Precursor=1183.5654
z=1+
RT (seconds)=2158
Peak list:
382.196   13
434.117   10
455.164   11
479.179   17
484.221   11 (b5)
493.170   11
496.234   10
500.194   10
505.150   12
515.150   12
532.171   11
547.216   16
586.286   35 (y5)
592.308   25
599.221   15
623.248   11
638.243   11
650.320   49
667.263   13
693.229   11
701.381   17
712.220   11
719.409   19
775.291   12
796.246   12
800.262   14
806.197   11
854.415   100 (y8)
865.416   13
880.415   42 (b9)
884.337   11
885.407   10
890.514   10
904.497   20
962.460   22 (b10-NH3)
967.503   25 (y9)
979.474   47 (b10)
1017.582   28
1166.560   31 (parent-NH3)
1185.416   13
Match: SELPGNPNAVW
Confidence: confident
Modifications: none | Error: -7.4 ppm | Explained intensity: 40% | Backbone bonds with an ion: 6 of 10 | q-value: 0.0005 | Taxon: Homo sapiens | Neutral mass: 1182.558 Da | Order taken from the database: S1-E2, P4-G5, P7-A9

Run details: Sample source (organism): Homo sapiens. Sample details: material: pleural effusion cells; clinical group: epithelioid malignant pleural mesothelioma; extract: HLA class I peptides (W6/32 immunoprecipitation). Was there a digestion step? No, the peptides were measured without protease treatment. Instrument used: Bruker Daltonics timsTOF series.